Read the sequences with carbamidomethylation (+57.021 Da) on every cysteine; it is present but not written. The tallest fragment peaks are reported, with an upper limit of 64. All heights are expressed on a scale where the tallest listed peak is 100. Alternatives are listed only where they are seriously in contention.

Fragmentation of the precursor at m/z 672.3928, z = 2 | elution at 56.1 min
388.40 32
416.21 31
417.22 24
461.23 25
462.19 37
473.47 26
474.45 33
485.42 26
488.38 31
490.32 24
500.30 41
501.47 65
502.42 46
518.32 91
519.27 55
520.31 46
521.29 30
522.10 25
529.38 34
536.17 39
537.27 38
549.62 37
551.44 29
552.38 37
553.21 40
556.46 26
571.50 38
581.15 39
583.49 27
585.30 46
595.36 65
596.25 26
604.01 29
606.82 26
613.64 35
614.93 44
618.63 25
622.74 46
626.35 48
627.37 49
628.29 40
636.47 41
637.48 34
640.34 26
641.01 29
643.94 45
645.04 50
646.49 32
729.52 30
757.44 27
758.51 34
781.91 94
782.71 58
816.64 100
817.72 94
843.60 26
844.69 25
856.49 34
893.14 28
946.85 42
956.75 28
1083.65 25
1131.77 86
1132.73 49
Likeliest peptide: VLSDISEVILQK
Probability: 95%
Modified residues: none
Elemental formula: C60H106N14O20
Intensity explained: 17%
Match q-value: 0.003
Taxon: Trypanosoma cruzi
Precursor neutral mass: 1342.771 Da
Fragment matches: 816.64 y7+, 1131.77 y10+, 501.47 y4+, 1132.73 y10+ isotope, 388.40 y3+, 729.52 y6+, 956.75 b9+, 583.49 y5-NH3+, 843.60 b8+

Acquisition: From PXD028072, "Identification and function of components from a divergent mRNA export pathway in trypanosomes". Sample origin: Trypanosoma cruzi Dm28c. Sample conditions: strain: Dm28c; genotype: wild type. Digestion enzyme: trypsin. Spectra from LTQ Orbitrap XL ETD. Fragments were measured at unit resolution, so match them within 0.5 m/z.